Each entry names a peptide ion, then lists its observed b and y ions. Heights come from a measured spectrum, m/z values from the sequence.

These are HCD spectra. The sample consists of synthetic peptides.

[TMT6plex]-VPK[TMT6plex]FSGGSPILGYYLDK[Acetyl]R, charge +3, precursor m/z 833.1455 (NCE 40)
	175.119:130 y1
	329.239:340 b1
	345.224:999 y2
	392.278:40 b3++
	460.251:50 y3
	465.812:50 b4++
	509.328:40 b5++
	566.350:90 b7++
	573.336:30 y4
	609.866:280 b8++
	658.392:40 b9++
	714.934:200 b10++
	736.399:40 y5
	771.476:50 b11++
	799.987:170 b12++
	956.484:200 y7
	1069.568:160 y8
	1085.099:200 y17++
	1182.652:50 y9
	1218.725:40 b8
	1279.704:70 y10
	1567.812:50 y14

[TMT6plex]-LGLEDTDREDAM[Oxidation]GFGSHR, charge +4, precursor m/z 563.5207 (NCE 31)
	156.593:20 y2++
	175.119:120 y1
	200.109:30 y3++
	228.619:70 y4++
	302.154:100 y5++
	312.178:50 y2
	330.664:110 y6++
	343.254:30 b1
	399.210:110 y3
	400.276:110 b2
	404.182:70 y7++
	439.701:30 y8++
	456.231:879 y4
	498.885:40 y13+++
	513.360:200 b3
	565.306:10 b8++
	603.300:170 y5
	629.827:30 b9++
	642.402:90 b4
	660.321:490 y6
	687.341:589 b10++
	697.299:30 y12++
	722.859:999 b11++
	747.823:60 y13++
	757.429:130 b5
	796.377:210 b12++
	805.337:100 y14++
	807.357:10 y7
	824.888:519 b13++
	869.858:30 y15++
	898.422:30 b14++
	926.933:10 b15++
	970.449:10 b16++
	973.504:30 b7

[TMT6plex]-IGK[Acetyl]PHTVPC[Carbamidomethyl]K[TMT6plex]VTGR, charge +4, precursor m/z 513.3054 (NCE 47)
	175.119:260 y1
	232.140:70 y2
	285.694:110 b3++
	333.188:90 y3
	343.254:230 b1
	395.261:30 y5++
	400.276:340 b2
	402.750:280 b5++
	432.257:110 y4
	453.274:120 b6++
	475.276:70 y6++
	502.808:30 b7++
	523.803:639 y7++
	570.381:999 b3
	573.337:100 y8++
	623.861:80 y9++
	667.434:10 b4
	692.390:20 y10++
	740.916:20 y11++
	789.514:10 y5
	804.493:20 b5
	949.545:30 y6
	1046.598:130 y7
	1145.666:20 y8
	1246.714:20 y9

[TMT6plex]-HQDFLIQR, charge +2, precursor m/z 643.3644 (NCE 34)
	175.119:629 y1
	303.178:80 y2
	367.229:380 b1
	379.195:310 b4++
	416.262:140 y3
	435.737:220 b5++
	492.279:60 b6++
	495.288:130 b2
	529.346:50 y4
	556.309:30 b7++
	610.315:939 b3
	676.414:999 y5
	757.383:270 b4
	791.441:150 y6
	870.467:410 b5
	919.500:300 y7
	983.551:210 b6
	1111.610:160 b7

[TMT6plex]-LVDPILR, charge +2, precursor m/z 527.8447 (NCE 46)
	175.119:549 y1
	288.203:80 y2
	343.254:320 b1
	401.287:10 y3
	442.323:170 b2
	498.340:999 y4
	557.350:659 b3
	613.367:10 y5
	654.402:100 b4
	712.435:10 y6
	767.486:30 b5

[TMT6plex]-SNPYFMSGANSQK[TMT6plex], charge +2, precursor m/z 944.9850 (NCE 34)
	317.202:391 b1
	376.276:478 y1
	431.245:999 b2
	504.334:174 y2
	528.298:130 b3
	591.366:261 y3
	691.361:391 b4
	705.409:217 y4
	729.866:43 y11++
	776.446:87 y5
	833.468:261 y6
	838.430:434 b5
	920.500:521 y7
	969.470:217 b6
	1051.540:391 y8
	1056.502:130 b7
	1113.524:87 b8
	1184.561:87 b9
	1198.609:261 y9
	1298.604:87 b10
	1361.672:87 y10
	1385.636:43 b11
	1458.725:391 y11
	1513.694:43 b12
	1572.768:43 y12

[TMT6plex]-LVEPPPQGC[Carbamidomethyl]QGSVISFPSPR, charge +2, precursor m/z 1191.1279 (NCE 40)
	175.119:60 y1
	272.172:80 y2
	343.254:999 b1
	359.204:20 y3
	442.323:579 b2
	456.257:210 y4
	571.365:579 b3
	603.325:90 y5
	668.418:130 b4
	690.357:130 y6
	803.441:110 y7
	808.896:50 y15++
	857.422:200 y16++
	902.509:50 y8
	905.949:20 y17++
	989.541:50 y9
	990.582:20 b7
	1046.563:140 y10
	1174.621:70 y11
	1334.652:50 y12
	1391.674:180 y13
	1519.732:50 y14
	1616.785:230 y15
	1713.838:190 y16
	1810.891:400 y17
	1939.933:20 y18